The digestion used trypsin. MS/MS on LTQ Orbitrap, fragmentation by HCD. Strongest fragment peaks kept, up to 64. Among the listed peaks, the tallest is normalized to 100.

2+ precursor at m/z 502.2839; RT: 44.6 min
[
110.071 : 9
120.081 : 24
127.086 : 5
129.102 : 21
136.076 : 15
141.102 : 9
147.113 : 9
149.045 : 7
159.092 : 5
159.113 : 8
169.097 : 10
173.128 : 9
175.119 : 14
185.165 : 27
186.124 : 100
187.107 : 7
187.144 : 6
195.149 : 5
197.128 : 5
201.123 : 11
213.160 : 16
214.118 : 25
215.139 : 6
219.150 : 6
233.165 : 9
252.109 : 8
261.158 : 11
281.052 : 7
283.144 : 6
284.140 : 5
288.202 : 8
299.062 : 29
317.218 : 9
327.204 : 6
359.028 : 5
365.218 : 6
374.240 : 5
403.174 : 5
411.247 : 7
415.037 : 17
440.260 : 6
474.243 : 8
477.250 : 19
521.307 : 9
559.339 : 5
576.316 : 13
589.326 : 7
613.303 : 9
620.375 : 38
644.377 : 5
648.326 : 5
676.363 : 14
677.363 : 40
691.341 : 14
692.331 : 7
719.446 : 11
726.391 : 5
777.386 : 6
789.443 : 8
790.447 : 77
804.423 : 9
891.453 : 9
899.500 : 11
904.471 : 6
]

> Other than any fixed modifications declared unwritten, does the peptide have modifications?
Yes, record carbamidomethylation on C6.

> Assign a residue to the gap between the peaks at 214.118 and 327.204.
Difference 113.086, in line with leucine or isoleucine (L/I) (residue mass 113.084).

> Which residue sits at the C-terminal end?
The residue is lysine (K).

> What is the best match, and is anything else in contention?
  NVLTVC[Carbamidomethyl]LGK - 0.99

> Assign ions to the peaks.
mz,ion
129.102,y1-H2O
147.113,y1
186.124,a2
187.107,y2-NH3
214.118,b2
317.218,y3
327.204,b3
477.250,y4
576.316,y5
677.363,y6
790.447,y7

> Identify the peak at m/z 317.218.
m/z 317.218 is labelled y3, which refers to the last 3 residues (LGK), charge 1+.

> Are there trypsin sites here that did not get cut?
None were missed.